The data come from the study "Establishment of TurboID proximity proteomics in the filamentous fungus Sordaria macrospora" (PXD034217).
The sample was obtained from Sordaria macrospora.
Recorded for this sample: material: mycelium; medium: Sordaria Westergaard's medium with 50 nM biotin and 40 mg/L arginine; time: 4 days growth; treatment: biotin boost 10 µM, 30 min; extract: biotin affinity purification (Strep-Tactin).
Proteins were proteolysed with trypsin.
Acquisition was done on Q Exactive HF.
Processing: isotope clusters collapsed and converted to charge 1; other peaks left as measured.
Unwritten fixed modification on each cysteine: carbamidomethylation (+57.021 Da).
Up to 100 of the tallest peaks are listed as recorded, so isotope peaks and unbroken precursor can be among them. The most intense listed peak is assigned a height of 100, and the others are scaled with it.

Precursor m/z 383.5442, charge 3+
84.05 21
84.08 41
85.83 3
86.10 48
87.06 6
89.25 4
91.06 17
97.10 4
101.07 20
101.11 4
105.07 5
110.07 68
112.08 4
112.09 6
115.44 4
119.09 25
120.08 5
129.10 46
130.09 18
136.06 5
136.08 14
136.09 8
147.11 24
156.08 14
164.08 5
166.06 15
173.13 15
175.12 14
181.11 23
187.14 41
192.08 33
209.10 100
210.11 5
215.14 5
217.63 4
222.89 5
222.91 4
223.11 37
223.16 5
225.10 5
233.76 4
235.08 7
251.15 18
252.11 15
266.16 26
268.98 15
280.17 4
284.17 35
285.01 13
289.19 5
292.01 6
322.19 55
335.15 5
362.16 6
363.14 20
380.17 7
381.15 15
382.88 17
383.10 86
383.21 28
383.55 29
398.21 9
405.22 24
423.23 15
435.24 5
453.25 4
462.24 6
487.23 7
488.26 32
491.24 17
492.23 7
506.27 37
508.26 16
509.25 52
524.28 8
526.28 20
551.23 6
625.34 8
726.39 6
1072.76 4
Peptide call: AHLTTVQNHK, probability 99%
Formula: C49H81N17O15 | Mass error: +0.8 ppm | Intensity explained: 60% | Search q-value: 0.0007 | Source protein: Glycosyl transferase family 1 domain-containing protein (SMACR_05699, A0A8S8ZNX9) | Protein positions: 373-382 | Protein's organism: Sordaria macrospora | Precursor neutral mass: 1147.611 Da | Residues the ladder does not order: A1-H2
Matched peaks: 209.10 [b2+], 110.07 [imm. H], 322.19 [b3+], 509.25 [y4-NH3+], 86.10 [imm. L/I], 129.10 [y1-H2O+], 187.14 [int. LT-CO], 84.08 [imm. K-NH3], 506.27 [b5-H2O+], 284.17 [y2+], 383.55 [prec+++], 266.16 [y2-H2O+], 405.22 [b4-H2O+], 147.11 [y1+], 181.11 [a2+], 84.05 [imm. Q-NH3], 101.07 [imm. Q], 526.28 [y4+], 130.09 [y1-NH3+], 251.15 [int. HL], 508.26 [y4-H2O+], 423.23 [b4+], 252.11 [int. NH], 398.21 [y3+], 625.34 [y5+], 524.28 [b5+], 380.17 [int. QNH], 462.24 [y8-NH3++], 726.39 [y6+], 87.06 [imm. N], 210.11 [b2+ isotope], 215.14 [int. LT], 223.16 [int. HL-CO], 453.25 [int. HLTT], 101.11 [imm. K]